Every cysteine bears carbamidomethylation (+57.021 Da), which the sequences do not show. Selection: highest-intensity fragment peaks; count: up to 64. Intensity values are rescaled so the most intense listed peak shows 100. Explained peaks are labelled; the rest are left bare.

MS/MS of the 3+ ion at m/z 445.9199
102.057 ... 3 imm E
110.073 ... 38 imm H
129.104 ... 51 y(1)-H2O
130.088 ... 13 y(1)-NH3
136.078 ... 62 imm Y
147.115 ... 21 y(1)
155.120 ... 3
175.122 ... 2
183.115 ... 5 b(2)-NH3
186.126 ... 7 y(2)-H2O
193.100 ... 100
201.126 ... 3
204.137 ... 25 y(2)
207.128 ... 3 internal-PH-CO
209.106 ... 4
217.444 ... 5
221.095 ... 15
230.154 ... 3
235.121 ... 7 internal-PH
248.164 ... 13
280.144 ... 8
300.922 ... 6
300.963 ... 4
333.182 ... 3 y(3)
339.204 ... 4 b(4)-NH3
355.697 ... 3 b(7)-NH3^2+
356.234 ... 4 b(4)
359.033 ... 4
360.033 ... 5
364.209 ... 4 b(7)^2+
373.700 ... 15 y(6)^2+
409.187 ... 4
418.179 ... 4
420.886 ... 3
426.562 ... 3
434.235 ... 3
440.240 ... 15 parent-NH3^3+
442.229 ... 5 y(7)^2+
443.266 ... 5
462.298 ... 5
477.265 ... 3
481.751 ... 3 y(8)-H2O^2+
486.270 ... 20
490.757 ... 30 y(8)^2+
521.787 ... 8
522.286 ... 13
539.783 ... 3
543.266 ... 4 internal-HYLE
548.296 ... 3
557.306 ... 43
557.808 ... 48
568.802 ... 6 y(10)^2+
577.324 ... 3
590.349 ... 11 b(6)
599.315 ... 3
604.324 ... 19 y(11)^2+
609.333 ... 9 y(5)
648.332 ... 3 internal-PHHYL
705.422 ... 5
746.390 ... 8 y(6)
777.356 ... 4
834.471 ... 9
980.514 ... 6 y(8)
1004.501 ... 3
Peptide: KAGVPHHYLEGK, probability 0.90
Molecular formula: C61H94N18O16
Calculated monoisotopic mass: 1334.7095 Da
Precursor mass error: +21.2 ppm
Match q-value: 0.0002
Protein: Ornithine carbamoyltransferase (argF, A0AAW9K323)
Protein positions: 37-48
Taxon: Carnobacterium maltaromaticum
Probable co-eluting peptide: GYAAHEKDTLTK [z=3] - b(2) 221.10, y(2) 248.16, y(4) 462.30, y(5) 577.32, y(6) 705.42, y(7) 834.47

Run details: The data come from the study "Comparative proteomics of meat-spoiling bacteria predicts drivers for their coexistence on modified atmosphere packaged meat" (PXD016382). Recorded for this sample: material: bacterial cells; medium: meat simulation medium; time: exponential growth phase. Protease: trypsin. The instrument was Q Exactive HF-X, and the fragmentation method was HCD.